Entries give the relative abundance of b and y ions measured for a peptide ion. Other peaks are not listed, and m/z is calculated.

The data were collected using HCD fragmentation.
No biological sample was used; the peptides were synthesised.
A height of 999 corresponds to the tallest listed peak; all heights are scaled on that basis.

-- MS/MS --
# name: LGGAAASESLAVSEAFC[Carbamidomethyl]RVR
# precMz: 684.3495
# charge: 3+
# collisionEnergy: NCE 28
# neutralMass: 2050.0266
| m/z | Intensity | ion |
| :-: | :-: | :-: |
| 969.479 | 799 | y19²⁺ |
| 940.968 | 407 | y18²⁺ |
| 912.457 | 130 | y17²⁺ |
| 876.939 | 902 | y16²⁺ |
| 841.420 | 999 | y15²⁺ |
| 805.901 | 916 | y14²⁺ |
| 762.385 | 220 | y13²⁺ |
| 697.864 | 171 | y12²⁺ |
| 654.348 | 29 | y11²⁺ |
| 597.806 | 31 | y10²⁺ |
| 562.287 | 9 | y9²⁺ |
| 512.753 | 10 | y8²⁺ |
| 441.246 | 42 | b6 |
| 404.716 | 12 | y6²⁺ |
| 370.208 | 62 | b5 |
| 299.171 | 107 | b4 |
| 228.134 | 201 | b3 |
| 175.119 | 38 | y1 |
| 171.113 | 127 | b2 |

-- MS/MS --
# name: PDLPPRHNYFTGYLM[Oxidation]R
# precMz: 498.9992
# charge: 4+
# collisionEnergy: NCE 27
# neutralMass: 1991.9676
| m/z | Intensity | ion |
| :-: | :-: | :-: |
| 927.480 | 29 | b8 |
| 903.439 | 69 | y7 |
| 756.371 | 451 | y6 |
| 698.344 | 327 | b12²⁺ |
| 676.378 | 43 | b6 |
| 669.833 | 69 | b11²⁺ |
| 655.323 | 727 | y5 |
| 619.309 | 235 | b10²⁺ |
| 598.302 | 245 | y4 |
| 556.609 | 56 | y13³⁺ |
| 545.775 | 999 | b9²⁺ |
| 465.898 | 70 | b12³⁺ |
| 464.243 | 655 | b8²⁺ |
| 446.891 | 149 | b11³⁺ |
| 435.238 | 619 | y3 |
| 423.224 | 33 | b4 |
| 413.209 | 63 | b10³⁺ |
| 407.222 | 78 | b7²⁺ |
| 378.689 | 82 | y6²⁺ |
| 364.186 | 305 | b9³⁺ |
| 328.165 | 68 | y5²⁺ |
| 326.171 | 136 | b3 |
| 322.154 | 170 | y2 |
| 309.831 | 74 | b8³⁺ |
| 299.655 | 73 | y4²⁺ |
| 218.123 | 89 | y3²⁺ |
| 213.087 | 190 | b2 |
| 175.119 | 125 | y1 |

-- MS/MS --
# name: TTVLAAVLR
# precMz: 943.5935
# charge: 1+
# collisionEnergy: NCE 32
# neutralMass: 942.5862
| m/z | Intensity | ion |
| :-: | :-: | :-: |
| 656.398 | 157 | b7 |
| 557.329 | 398 | b6 |
| 486.292 | 177 | b5 |
| 415.255 | 134 | b4 |
| 302.171 | 210 | b3 |
| 175.119 | 999 | y1 |

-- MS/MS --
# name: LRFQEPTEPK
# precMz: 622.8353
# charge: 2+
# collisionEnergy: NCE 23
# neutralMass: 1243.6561
| m/z | Intensity | ion |
| :-: | :-: | :-: |
| 1001.505 | 999 | b8 |
| 975.478 | 54 | y8 |
| 872.462 | 71 | b7 |
| 700.351 | 17 | y6 |
| 674.362 | 228 | b5 |
| 571.309 | 204 | y5 |
| 545.319 | 17 | b4 |
| 501.256 | 26 | b8²⁺ |
| 373.208 | 19 | y3 |
| 270.192 | 19 | b2 |
| 244.166 | 876 | y2 |
| 147.113 | 43 | y1 |

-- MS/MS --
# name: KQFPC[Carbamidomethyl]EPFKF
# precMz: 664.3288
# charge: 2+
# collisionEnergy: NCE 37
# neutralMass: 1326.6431
| m/z | Intensity | ion |
| :-: | :-: | :-: |
| 1071.497 | 464 | y8 |
| 1034.476 | 195 | b8 |
| 924.428 | 970 | y7 |
| 827.376 | 177 | y6 |
| 790.355 | 565 | b6 |
| 667.345 | 112 | y5 |
| 661.313 | 104 | b5 |
| 538.302 | 919 | y4 |
| 501.282 | 129 | b4 |
| 462.718 | 69 | y7²⁺ |
| 441.250 | 136 | y3 |
| 404.229 | 573 | b3 |
| 294.181 | 999 | y2 |
| 257.161 | 286 | b2 |
| 166.086 | 426 | y1 |

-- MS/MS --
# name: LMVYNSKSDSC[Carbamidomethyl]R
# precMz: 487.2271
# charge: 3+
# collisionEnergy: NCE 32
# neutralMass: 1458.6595
| m/z | Intensity | ion |
| :-: | :-: | :-: |
| 1116.474 | 173 | y9 |
| 953.411 | 412 | y8 |
| 839.368 | 400 | y7 |
| 752.336 | 288 | y6 |
| 673.795 | 382 | y11²⁺ |
| 624.241 | 819 | y5 |
| 608.275 | 935 | y10²⁺ |
| 558.741 | 999 | y9²⁺ |
| 537.209 | 198 | y4 |
| 477.209 | 506 | y8²⁺ |
| 422.182 | 324 | y3 |
| 420.187 | 131 | y7²⁺ |
| 376.671 | 132 | y6²⁺ |
| 245.132 | 375 | b2 |
| 175.119 | 293 | y1 |

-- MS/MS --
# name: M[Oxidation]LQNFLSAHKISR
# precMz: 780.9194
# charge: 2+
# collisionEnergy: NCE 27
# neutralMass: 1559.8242
| m/z | Intensity | ion |
| :-: | :-: | :-: |
| 1300.712 | 303 | y11 |
| 1172.653 | 385 | y10 |
| 911.542 | 497 | y8 |
| 798.458 | 559 | y7 |
| 763.381 | 883 | b6 |
| 711.426 | 200 | y6 |
| 650.860 | 411 | y11²⁺ |
| 650.297 | 419 | b5 |
| 640.389 | 230 | y5 |
| 503.228 | 999 | b4 |
| 389.185 | 286 | b3 |
| 375.235 | 189 | y3 |
| 262.151 | 210 | y2 |
| 175.119 | 327 | y1 |

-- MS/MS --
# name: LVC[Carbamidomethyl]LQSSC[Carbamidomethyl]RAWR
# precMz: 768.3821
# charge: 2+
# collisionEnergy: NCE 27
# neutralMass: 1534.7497
| m/z | Intensity | ion |
| :-: | :-: | :-: |
| 1361.645 | 467 | b11 |
| 1175.566 | 148 | b10 |
| 1050.490 | 105 | y8 |
| 948.428 | 99 | b8 |
| 922.431 | 108 | y7 |
| 662.306 | 118 | y10²⁺ |
| 614.333 | 113 | b5 |
| 432.235 | 288 | y3 |
| 373.190 | 545 | b3 |
| 361.198 | 99 | y2 |
| 213.160 | 189 | b2 |
| 175.119 | 999 | y1 |

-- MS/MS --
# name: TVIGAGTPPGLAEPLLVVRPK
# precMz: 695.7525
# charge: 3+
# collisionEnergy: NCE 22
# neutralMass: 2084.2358
| m/z | Intensity | ion |
| :-: | :-: | :-: |
| 964.546 | 41 | b11 |
| 943.067 | 387 | y19²⁺ |
| 886.525 | 745 | y18²⁺ |
| 858.014 | 177 | y17²⁺ |
| 822.496 | 546 | y16²⁺ |
| 793.985 | 146 | y15²⁺ |
| 743.461 | 999 | y14²⁺ |
| 600.335 | 139 | b7 |
| 499.287 | 25 | b6 |
| 461.316 | 35 | y8²⁺ |
| 442.266 | 111 | b5 |
| 371.229 | 64 | b4 |
| 314.207 | 172 | b3 |
| 201.123 | 488 | b2 |
| 147.113 | 25 | y1 |

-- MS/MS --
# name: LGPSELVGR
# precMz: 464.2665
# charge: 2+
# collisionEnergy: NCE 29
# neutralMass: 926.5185
| m/z | Intensity | ion |
| :-: | :-: | :-: |
| 814.442 | 177 | y8 |
| 757.420 | 99 | y7 |
| 660.367 | 255 | y6 |
| 573.336 | 120 | y5 |
| 484.240 | 23 | b5 |
| 444.293 | 94 | y4 |
| 407.725 | 197 | y8²⁺ |
| 379.214 | 999 | y7²⁺ |
| 331.209 | 75 | y3 |
| 268.166 | 8 | b3 |
| 232.140 | 52 | y2 |
| 175.119 | 68 | y1 |
| 171.113 | 82 | b2 |

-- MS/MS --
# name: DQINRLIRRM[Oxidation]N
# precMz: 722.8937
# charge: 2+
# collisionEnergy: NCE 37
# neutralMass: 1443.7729
| m/z | Intensity | ion |
| :-: | :-: | :-: |
| 1009.590 | 154 | b8 |
| 853.489 | 114 | b7 |
| 740.405 | 52 | b6 |
| 705.382 | 131 | y5 |
| 665.380 | 563 | y10²⁺ |
| 656.867 | 491 | b10²⁺ |
| 627.321 | 127 | b5 |
| 583.349 | 999 | b9²⁺ |
| 505.299 | 147 | b8²⁺ |
| 436.197 | 73 | y3 |
| 357.177 | 55 | b3 |
| 244.093 | 737 | b2 |
| 133.061 | 311 | y1 |

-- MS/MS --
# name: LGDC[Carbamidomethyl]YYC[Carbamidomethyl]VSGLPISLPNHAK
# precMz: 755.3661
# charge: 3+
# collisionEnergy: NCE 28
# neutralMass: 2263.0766
| m/z | Intensity | ion |
| :-: | :-: | :-: |
| 1288.534 | 138 | b11 |
| 1233.695 | 52 | y12 |
| 1175.450 | 260 | b10 |
| 1146.663 | 30 | y11 |
| 1118.428 | 20 | b9 |
| 1089.641 | 15 | y10 |
| 1076.004 | 49 | y19²⁺ |
| 1047.493 | 18 | y18²⁺ |
| 1031.396 | 57 | b8 |
| 989.979 | 17 | y17²⁺ |
| 976.557 | 999 | y9 |
| 932.328 | 109 | b7 |
| 909.964 | 43 | y16²⁺ |
| 879.505 | 119 | y8 |
| 828.432 | 51 | y15²⁺ |
| 772.297 | 80 | b6 |
| 766.421 | 468 | y7 |
| 746.901 | 64 | y14²⁺ |
| 679.389 | 81 | y6 |
| 666.885 | 11 | y13²⁺ |
| 617.351 | 31 | y12²⁺ |
| 609.234 | 45 | b5 |
| 566.305 | 408 | y5 |
| 545.324 | 18 | y10²⁺ |
| 488.782 | 886 | y9²⁺ |
| 469.252 | 12 | y4 |
| 446.170 | 37 | b4 |
| 383.714 | 18 | y7²⁺ |
| 355.209 | 22 | y3 |
| 340.198 | 11 | y6²⁺ |
| 286.140 | 42 | b3 |
| 283.656 | 17 | y5²⁺ |
| 218.150 | 26 | y2 |
| 171.113 | 29 | b2 |
| 147.113 | 34 | y1 |

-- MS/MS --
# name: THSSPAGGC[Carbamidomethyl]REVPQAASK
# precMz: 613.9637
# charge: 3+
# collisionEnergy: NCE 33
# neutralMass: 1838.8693
| m/z | Intensity | ion |
| :-: | :-: | :-: |
| 847.389 | 59 | b17²⁺ |
| 803.873 | 67 | b16²⁺ |
| 801.389 | 999 | y16²⁺ |
| 768.355 | 76 | b15²⁺ |
| 757.873 | 286 | y15²⁺ |
| 732.836 | 90 | b14²⁺ |
| 714.357 | 289 | y14²⁺ |
| 620.280 | 97 | b12²⁺ |
| 601.330 | 91 | y6 |
| 326.146 | 92 | b3 |
| 305.182 | 39 | y3 |
| 239.114 | 521 | b2 |
| 234.145 | 118 | y2 |
| 147.113 | 91 | y1 |

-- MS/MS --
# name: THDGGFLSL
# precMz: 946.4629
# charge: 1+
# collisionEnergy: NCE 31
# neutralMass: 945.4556
| m/z | Intensity | ion |
| :-: | :-: | :-: |
| 845.415 | 162 | y8 |
| 815.368 | 295 | b8 |
| 728.336 | 593 | b7 |
| 615.252 | 999 | b6 |
| 468.184 | 393 | b5 |
| 411.162 | 104 | b4 |
| 354.141 | 537 | b3 |
| 239.114 | 792 | b2 |